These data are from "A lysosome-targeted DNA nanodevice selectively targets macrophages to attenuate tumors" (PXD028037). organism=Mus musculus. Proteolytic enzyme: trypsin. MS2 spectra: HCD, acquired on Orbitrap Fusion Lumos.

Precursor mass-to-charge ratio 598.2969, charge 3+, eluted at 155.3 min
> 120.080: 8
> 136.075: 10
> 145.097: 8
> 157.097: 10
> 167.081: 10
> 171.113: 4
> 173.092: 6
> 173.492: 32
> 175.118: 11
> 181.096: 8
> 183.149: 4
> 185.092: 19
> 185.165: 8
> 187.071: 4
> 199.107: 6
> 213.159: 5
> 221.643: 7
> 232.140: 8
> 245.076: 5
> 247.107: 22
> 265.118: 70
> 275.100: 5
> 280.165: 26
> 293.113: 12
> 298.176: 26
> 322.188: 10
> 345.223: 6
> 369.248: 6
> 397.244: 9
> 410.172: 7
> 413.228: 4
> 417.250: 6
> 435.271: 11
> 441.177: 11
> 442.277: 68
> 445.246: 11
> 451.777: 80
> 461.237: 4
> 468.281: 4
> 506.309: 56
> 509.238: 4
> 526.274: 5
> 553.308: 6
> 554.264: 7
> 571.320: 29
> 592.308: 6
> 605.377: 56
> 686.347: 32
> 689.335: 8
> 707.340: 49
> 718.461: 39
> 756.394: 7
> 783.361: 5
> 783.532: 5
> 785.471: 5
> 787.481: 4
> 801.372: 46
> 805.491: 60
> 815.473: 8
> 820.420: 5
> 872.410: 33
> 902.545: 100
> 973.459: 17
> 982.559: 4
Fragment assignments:
y4	442.277
b6	707.340
y7	801.372
y8	872.410
y6	686.347
y5	571.320
b3-18	280.165
b3	298.176
y9	973.459
y1	175.118
b4	445.246
imm. F	120.080
b2-18	181.096
y2	232.140
b6-18	689.335
y4(2+)	221.643
int FFD	410.172
y3	345.223
a4	417.250
y5-18	553.308
b2	199.107
b5	592.308
y7-18	783.361
b7	820.420
a2	171.113
int VFFD	509.238
Sequence: PTVFFDITADDEPLGR
How sure: 99%
Alternatives: none
Modifications: none; Molecular formula: C81H121N19O27; Calculated monoisotopic mass: 1791.8679 Da; Precursor error: +0.5 ppm; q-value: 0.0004; Protein match: Peptidyl-prolyl cis-trans isomerase A (Ppia, P17742); Species: Mus musculus; Peptide ends: one end was not made by the enzyme; Residues the ladder does not order: P1-T2